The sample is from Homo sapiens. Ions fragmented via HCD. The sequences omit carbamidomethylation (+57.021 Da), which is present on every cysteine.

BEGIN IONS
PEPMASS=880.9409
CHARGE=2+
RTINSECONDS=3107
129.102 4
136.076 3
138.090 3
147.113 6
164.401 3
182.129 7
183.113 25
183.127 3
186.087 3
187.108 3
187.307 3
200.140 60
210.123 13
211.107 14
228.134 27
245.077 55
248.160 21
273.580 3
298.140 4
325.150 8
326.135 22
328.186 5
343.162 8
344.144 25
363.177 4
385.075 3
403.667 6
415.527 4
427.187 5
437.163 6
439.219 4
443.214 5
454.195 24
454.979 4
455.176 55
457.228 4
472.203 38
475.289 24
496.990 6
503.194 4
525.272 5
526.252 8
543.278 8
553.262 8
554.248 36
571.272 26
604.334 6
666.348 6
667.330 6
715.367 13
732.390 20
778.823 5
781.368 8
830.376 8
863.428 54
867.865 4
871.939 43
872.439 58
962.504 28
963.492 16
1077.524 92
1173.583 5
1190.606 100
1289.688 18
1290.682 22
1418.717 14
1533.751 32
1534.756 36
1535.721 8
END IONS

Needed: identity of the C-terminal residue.
Lysine, i.e. K.

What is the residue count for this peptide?
Residues: 15.

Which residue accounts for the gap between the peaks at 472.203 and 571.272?
Measured gap 99.069 versus residue mass 99.068: a match to valine (V).

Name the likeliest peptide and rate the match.
QVDEVIDVMQENITK (confidence 99%)

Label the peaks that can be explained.
- y10, 1190.61
- y9, 1077.52
- a2, 200.14
- p-NH3 2+, 872.44
- b4-NH3, 455.18
- int DE, 245.08
- y7, 863.43
- p-H2O 2+, 871.94
- b4, 472.20
- b5-NH3, 554.25
- y13 M+1, 1534.76
- y13, 1533.75
- y8, 962.50
- b2, 228.13
- b5, 571.27
- int VDE, 344.14
- b4-H2O, 454.20
- y4, 475.29
- b3-NH3, 326.14
- y11 M+1, 1290.68
- y2, 248.16
- y6, 732.39
- y11, 1289.69
- y12, 1418.72
- b2-NH3, 211.11
- y6-NH3, 715.37
- b2-H2O, 210.12
- b7-H2O, 781.37
- a5, 543.28
- b5-H2O, 553.26
- b3-H2O, 325.15
- b3, 343.16
- b6-H2O, 666.35
- b6-NH3, 667.33
- y5, 604.33
- y1, 147.11
- y10-NH3, 1173.58
- int VDEV, 443.21
- int VID, 328.19
- int MQEN, 503.19
- int DEVI, 457.23
- y1-H2O, 129.10

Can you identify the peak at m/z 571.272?
Identity of m/z 571.272: b5 - the first 5 residues (QVDEV), charge 1+.

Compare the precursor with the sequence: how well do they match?
Calculated m/z 880.9404 implies an error of +0.6 ppm.

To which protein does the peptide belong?
Vesicle-associated membrane protein 4 (VAMP4, O75379), residues 59 to 73.